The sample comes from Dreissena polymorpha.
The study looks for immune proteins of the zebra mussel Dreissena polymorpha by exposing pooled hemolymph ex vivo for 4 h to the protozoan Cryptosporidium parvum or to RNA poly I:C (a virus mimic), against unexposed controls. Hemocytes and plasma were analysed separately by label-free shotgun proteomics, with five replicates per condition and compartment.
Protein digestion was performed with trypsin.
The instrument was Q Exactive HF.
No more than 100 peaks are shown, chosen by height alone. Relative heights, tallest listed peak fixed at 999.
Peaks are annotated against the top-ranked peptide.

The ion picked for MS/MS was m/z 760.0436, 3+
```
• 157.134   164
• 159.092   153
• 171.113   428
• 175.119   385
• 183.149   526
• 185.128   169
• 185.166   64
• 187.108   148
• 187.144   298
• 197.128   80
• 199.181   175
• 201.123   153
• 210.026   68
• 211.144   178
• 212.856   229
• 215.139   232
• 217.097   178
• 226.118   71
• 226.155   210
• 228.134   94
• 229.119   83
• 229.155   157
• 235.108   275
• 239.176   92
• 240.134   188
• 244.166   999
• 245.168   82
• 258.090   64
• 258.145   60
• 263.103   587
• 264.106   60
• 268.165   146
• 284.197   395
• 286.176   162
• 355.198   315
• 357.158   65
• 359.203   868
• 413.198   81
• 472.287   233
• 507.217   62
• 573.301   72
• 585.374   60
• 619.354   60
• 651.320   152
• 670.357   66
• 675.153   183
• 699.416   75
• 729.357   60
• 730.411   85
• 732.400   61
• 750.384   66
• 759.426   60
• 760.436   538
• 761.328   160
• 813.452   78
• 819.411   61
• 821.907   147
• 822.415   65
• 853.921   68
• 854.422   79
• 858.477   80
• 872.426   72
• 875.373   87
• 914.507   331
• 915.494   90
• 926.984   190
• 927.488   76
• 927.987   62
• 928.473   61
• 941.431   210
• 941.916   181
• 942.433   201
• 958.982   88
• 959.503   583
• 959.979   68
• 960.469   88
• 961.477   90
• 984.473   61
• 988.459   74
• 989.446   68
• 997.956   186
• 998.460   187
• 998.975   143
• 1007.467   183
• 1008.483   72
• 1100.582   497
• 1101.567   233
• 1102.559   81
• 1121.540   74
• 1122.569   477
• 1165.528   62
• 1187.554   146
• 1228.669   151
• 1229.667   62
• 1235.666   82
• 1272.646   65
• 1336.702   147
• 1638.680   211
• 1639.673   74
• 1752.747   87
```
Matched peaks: 175.119 [y1 +R], 359.203 [y3 +PS], 472.287 [y4 +L], 585.374 [y5 +L], 699.416 [y6 +N], 813.452 [y7 +N], 914.507 [y8 +T], 1100.582 [y9 +W], 1228.669 [y10 +K], 853.921 [y14++], 958.982 [y16++ +PI], 263.103 [b2 +FD], 960.469 [b16++], 228.134 [y4-NH3++], 670.357 [y11-H2O++], 926.984 [y16-CH4SO++], 235.108 [a2], 159.092 [W immonium], 264.106 [b2 iso1], 854.422 [y14++ iso1], 927.488 [y16-CH4SO++ iso1], 927.987 [y16-CH4SO++ iso2], 1229.667 [y10 iso1]
Putative peptide: FDVPISDM(ox)EKWTNNLLPSR, confident, 99%
PTMs: oxidation on M8 | Theoretical neutral mass: 2277.1100 Da | Intensity explained: 27% | Bond coverage: 12 of 18 | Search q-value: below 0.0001 | Taxon: Dreissena polymorpha | Precursor neutral mass: 2277.109 Da